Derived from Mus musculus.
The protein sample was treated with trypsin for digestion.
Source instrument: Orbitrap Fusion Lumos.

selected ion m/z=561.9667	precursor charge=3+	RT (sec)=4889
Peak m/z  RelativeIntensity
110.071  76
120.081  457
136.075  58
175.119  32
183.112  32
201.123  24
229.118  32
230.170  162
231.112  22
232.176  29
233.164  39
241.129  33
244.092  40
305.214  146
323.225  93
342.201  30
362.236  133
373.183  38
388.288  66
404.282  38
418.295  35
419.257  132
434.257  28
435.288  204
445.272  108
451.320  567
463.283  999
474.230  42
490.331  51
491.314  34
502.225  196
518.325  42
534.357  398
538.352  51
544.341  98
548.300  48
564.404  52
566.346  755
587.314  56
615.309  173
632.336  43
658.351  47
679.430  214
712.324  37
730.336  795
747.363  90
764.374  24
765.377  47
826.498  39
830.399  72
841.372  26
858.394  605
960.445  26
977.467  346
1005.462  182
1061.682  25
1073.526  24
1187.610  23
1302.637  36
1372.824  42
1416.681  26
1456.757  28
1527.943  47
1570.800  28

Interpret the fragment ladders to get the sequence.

Converting the precursor at m/z 561.9667 (3+) to neutral mass gives 1682.878 Da.

y ladder as read from the C-terminus, with water plus a proton (19.018) as the base:
y1 451.320: +432.302 = K(+304.21)
y2 566.346: +115.026 = D
y3 679.430: +113.084 = L/I
y4 826.498: +147.068 = F
Remainder from the last y ion to MH+: 857.39 = an unassigned stretch

b series | from N-terminus | start H+ (1.007):
b ion 373.183: +372.176 = a mass that would fit W + W
b ion 502.225: +129.042 = E
b ion 615.309: +113.084 = L/I
b ion 730.336: +115.027 = D
b ion 858.394: +128.058 = Q
b ion 1005.462: +147.068 = F
Remaining mass between the last b ion and MH+ - H2O: 660.41 = an unassigned stretch

Partial sequence: <372.176>ELDQFLDK(+304.21). L stands for leucine or isoleucine, which have the same mass.

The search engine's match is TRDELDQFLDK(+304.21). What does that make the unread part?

372.176 Da is TRD, whose residues add up to 372.176.
The whole peptide comes to 1682.880 Da, against 1682.878 measured.

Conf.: high
What each peak is: F immonium (120.081); int(LD-28) (201.123); int(LD) (229.118); b2-17 (241.129); int(DQ) (244.092); intact tag (305.214); b3 (373.183); y1 (451.320); a4 (474.230); b4 (502.225); y2 (566.346); a5 (587.314); b5 (615.309); y3 (679.430); b6-18 (712.324); b6 (730.336); y4 (826.498); a7 (830.399); b7-17 (841.372); b7 (858.394); a8 (977.467); b8 (1005.462)